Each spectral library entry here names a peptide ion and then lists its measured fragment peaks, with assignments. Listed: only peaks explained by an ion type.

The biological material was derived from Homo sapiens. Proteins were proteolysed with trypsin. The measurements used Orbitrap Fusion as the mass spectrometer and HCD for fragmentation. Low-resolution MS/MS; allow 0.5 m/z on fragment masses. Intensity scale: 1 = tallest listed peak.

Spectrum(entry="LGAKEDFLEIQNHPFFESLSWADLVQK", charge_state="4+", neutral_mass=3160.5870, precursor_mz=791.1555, MZ=np.array([129.1, 147.1, 159.1, 258.1, 275.3, 356.2, 374.2, 430.4, 487.3, 488.3, 499.4, 502.2, 586.3, 602.4, 603.4, 673.4, 674.3, 761.4, 859.5, 860.5, 874.5, 946.5, 947.5, 1008.8, 1043.2, 1052.2, 1116.7, 1495.8]), abundance=np.array([0.38, 0.23, 0.98, 0.22, 0.30, 0.10, 0.24, 0.15, 0.31, 0.13, 0.11, 0.13, 0.26, 0.47, 0.18, 0.94, 0.33, 0.31, 0.68, 0.32, 0.16, 0.79, 0.39, 0.42, 1.00, 0.57, 0.15, 0.10]), annotation=["y1-18", "y1", "immonium W", "y2-17", "y2", "y3-18", "y3", "y7(2+)", "y4", "y4 M+1", "b5", "b9(2+)", "a6", "y5", "y5 M+1", "y6", "y6 M+1", "b7", "y7", "y7 M+1", "b8", "y8", "y8 M+1", "b17(2+)", "b18-18(2+)", "b18(2+)", "b10", "b13"])
Estimated confidence: 0.99

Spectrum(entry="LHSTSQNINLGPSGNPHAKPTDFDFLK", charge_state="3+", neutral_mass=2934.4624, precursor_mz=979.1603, MZ=np.array([129.1, 147.1, 223.1, 243.2, 251.1, 260.2, 338.2, 407.2, 654.3, 669.3, 708.6, 768.4, 881.3, 886.4, 914.6, 941.7, 973.5, 982.4, 1028.2, 1084.7, 1110.5, 1141.7, 1165.5, 1181.5, 1249.3, 1299.9, 1300.7, 1343.3, 1415.7, 1416.7]), abundance=np.array([0.24, 0.17, 0.17, 0.11, 1.00, 0.14, 0.29, 0.16, 0.11, 0.19, 0.23, 0.26, 0.16, 0.21, 0.36, 0.46, 0.60, 0.39, 0.24, 0.14, 0.22, 0.17, 0.15, 0.17, 0.11, 0.12, 0.21, 0.58, 0.13, 0.12]), annotation=["y1-18", "y1", "a2", "y2-17", "b2", "y2", "b3", "y3", "b6", "y5", "y12(2+)", "b7", "b8", "y16(2+)", "y17(2+)", "y26(3+)", "p-18(3+)", "y8", "y19(2+)", "y20(2+)", "y9", "y21(2+)", "b11", "y10", "y23(2+)", "y24(2+)", "y11-18", "y25(2+)", "y12", "y12 M+1"])
Estimated confidence: 0.99

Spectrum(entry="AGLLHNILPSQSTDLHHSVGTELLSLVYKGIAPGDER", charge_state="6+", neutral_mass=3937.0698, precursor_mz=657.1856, MZ=np.array([129.1, 157.1, 175.1, 287.3, 304.2, 471.9, 553.3, 573.3, 574.3, 603.0, 606.4, 644.4, 659.6, 691.4, 719.4, 720.5, 770.4, 814.4, 815.4, 832.5, 833.5, 942.6, 943.5, 952.5, 1011.0, 1081.3, 1090.4, 1105.6, 1106.6, 1145.8, 1154.8]), abundance=np.array([0.86, 0.18, 0.28, 0.70, 1.00, 0.25, 0.11, 0.76, 0.26, 0.34, 0.25, 0.44, 0.28, 0.15, 0.81, 0.41, 0.50, 0.95, 0.47, 0.74, 0.35, 0.39, 0.18, 0.25, 0.11, 0.10, 0.08, 0.32, 0.13, 0.12, 0.19]), annotation=["b2", "y1-18", "y1", "y5(2+)", "y2", "y9(2+)", "y10(2+)", "y5", "y5 M+1", "y11(2+)", "b6", "y6", "y12(2+)", "a7", "b7", "b7 M+1", "b22(3+)", "y8", "y8 M+1", "b8", "b8 M+1", "y9", "y9 M+1", "b18-18(2+)", "b19(2+)", "b21-18(2+)", "b21(2+)", "y10", "y10 M+1", "b22-18(2+)", "b22(2+)"])
Estimated confidence: 0.99